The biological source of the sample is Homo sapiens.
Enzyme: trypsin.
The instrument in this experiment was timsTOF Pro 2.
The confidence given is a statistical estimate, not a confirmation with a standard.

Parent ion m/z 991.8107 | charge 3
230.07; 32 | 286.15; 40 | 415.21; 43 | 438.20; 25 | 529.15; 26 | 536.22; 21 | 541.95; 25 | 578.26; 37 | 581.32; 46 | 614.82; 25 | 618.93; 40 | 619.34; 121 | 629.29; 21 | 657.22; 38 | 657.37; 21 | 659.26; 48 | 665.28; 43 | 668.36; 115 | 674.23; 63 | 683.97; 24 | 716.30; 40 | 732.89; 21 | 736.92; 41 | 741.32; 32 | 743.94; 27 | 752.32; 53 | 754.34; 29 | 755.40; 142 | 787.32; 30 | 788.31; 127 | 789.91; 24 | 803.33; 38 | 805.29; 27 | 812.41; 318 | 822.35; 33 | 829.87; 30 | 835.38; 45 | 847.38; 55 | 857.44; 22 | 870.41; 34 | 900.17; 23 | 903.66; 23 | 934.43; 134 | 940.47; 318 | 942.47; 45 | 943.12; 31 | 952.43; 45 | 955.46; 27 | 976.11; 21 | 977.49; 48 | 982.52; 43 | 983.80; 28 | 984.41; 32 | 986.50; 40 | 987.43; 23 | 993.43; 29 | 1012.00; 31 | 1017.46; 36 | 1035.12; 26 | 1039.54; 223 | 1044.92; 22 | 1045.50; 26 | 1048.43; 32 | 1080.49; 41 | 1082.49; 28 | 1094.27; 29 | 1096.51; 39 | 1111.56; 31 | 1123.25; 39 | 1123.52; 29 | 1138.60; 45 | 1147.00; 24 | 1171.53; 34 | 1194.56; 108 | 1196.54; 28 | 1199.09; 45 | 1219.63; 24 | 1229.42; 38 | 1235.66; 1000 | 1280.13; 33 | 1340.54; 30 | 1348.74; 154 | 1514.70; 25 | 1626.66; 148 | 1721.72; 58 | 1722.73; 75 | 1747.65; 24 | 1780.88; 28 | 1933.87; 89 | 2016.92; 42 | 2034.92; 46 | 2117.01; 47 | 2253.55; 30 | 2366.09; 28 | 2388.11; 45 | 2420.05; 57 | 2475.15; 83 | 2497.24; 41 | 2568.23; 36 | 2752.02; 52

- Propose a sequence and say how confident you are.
  VWEYSSSIQNSDNDLPVVQGSSSFSLK (prob. 99%)

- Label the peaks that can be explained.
  581.32 is y5, 668.36 is y6 +S, 755.40 is y7 +S, 812.41 is y8 +G, 940.47 is y9 +Q, 1039.54 is y10 +V, 1138.60 is y11 +V, 1235.66 is y12 +P, 1348.74 is y13 +L, 1111.56 is y21^2, 1280.13 is y24^2 +YSS, 286.15 is b2 +VW, 578.26 is b4 +EY, 665.28 is b5 +S, 752.32 is b6 +S, 952.43 is b8 +SI, 1080.49 is b9 +Q, 1194.56 is b10 +N, 934.43 is b8-H2O, 1721.72 is b15-NH3, 2016.92 is b18-NH3, 1722.73 is b15-NH3 13C

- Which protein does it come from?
  Tripartite motif-containing protein 29 (TRIM29, Q14134), residues 516 to 542.

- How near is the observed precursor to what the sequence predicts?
  Using the theoretical m/z of 991.8086, one obtains an error of +2.1 ppm.

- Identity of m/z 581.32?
  m/z 581.32 corresponds to y5, i.e. the last 5 residues (SFSLK), charge 1+.